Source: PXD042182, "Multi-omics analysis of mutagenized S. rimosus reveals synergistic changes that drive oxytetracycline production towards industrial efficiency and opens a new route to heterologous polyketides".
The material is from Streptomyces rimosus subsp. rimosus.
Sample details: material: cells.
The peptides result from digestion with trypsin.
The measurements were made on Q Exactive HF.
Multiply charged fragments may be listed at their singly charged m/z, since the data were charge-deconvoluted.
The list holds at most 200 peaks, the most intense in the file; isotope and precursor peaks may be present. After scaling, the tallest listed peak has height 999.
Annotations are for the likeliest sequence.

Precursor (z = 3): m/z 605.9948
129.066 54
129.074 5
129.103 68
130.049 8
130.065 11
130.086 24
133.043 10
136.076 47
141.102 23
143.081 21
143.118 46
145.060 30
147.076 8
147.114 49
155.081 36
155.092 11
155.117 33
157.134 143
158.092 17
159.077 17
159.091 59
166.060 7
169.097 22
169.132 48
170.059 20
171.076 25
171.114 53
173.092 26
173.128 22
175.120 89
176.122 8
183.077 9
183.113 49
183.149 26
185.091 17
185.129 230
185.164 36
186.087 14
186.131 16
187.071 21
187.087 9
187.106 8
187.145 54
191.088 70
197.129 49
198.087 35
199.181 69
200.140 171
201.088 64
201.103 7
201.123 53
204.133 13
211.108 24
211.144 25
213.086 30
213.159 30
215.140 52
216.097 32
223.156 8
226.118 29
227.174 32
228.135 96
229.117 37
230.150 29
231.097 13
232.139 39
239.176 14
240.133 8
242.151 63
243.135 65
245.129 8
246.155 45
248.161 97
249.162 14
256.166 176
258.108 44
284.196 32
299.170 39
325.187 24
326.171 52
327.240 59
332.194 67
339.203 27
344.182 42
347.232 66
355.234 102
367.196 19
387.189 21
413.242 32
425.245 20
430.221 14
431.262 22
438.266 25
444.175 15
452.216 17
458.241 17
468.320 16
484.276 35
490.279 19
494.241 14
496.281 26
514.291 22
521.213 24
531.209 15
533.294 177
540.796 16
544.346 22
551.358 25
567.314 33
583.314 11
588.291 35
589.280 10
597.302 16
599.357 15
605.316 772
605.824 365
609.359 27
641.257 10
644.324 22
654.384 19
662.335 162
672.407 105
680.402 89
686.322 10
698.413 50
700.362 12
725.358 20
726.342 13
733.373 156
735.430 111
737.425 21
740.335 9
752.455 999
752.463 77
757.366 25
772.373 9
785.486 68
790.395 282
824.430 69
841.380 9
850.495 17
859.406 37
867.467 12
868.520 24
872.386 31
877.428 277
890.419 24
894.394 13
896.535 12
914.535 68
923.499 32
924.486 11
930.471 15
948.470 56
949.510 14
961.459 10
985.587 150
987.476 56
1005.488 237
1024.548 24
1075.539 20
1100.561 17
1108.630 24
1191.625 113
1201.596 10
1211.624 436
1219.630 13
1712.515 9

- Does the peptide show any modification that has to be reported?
  Nope.

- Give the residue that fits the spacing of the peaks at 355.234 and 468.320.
  Measured gap 113.086 versus residue mass 113.084: a match to leucine or isoleucine (L/I).

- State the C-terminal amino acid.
  K = lysine.

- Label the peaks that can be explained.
  790.395 (y8), 877.428 (y9), 1005.488 (y11), 185.129 (b2), 533.294 (y5), 256.166 (b3), 662.335 (y6), 733.373 (y7), 157.134 (a2), 355.234 (b4), 248.161 (y2), 680.402 (b7-H2O), 129.103 (y1-H2O), 347.232 (y3), 242.151 (internal AAV), 327.240 (a4), 987.476 (y11-H2O), 948.470 (y10), 326.171 (internal LET-H2O), 698.413 (b7), 147.114 (y1), 258.108 (internal GAE), 344.182 (internal LET), 198.087 (internal GAS-H2O), 413.242 (internal AVLE), 284.196 (internal AVL), 216.097 (internal GAS), 230.150 (y2-H2O), 868.520 (b9), 130.086 (y1-NH3), 644.324 (y6-H2O), 387.189 (y8-NH3²⁺), 367.196 (y7²⁺), 850.495 (b9-H2O), 1100.561 (y12-H2O), 186.131 (b2 isotope), 468.320 (b5), 494.241 (y11-H2O²⁺), 249.162 (y2 isotope), 1219.630 (y13), 1201.596 (y13-H2O)

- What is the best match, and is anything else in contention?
  LAAVLETLGASGAEGEVTK, probability 99%

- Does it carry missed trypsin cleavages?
  Zero missed sites.